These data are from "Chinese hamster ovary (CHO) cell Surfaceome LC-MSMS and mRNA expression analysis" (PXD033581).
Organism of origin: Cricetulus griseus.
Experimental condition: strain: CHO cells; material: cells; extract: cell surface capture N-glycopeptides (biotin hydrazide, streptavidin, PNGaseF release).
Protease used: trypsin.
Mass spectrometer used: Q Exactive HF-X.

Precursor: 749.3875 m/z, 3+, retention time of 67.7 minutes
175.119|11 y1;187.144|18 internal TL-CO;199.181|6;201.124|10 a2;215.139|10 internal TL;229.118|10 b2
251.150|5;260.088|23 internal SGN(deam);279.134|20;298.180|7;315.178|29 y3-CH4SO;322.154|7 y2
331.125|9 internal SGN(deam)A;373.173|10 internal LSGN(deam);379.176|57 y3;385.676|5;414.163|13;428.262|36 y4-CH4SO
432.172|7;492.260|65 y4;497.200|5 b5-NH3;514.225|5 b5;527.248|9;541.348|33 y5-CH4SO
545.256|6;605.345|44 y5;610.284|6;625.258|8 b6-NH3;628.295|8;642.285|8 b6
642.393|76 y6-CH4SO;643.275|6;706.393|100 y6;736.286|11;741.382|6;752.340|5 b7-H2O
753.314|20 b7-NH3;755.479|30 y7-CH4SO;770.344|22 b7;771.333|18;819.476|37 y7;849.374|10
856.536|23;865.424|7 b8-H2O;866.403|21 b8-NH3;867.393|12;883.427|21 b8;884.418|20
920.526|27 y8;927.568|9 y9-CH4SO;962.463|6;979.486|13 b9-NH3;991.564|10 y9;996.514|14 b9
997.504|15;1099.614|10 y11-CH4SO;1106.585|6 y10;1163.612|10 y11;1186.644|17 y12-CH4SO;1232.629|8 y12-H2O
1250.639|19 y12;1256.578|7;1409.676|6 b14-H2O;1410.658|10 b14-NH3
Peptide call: LDNGNQQLLSGN(deam)ATLTLIGM(ox)R
Confidence in the match: very high, 99%
Chemical formula: C93H160N28O34S | Monoisotopic mass: 2245.1372 Da | Precursor error: +1.5 ppm | Cleavages seen: 17 of 20 | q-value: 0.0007 | Observed mass: 2245.141 Da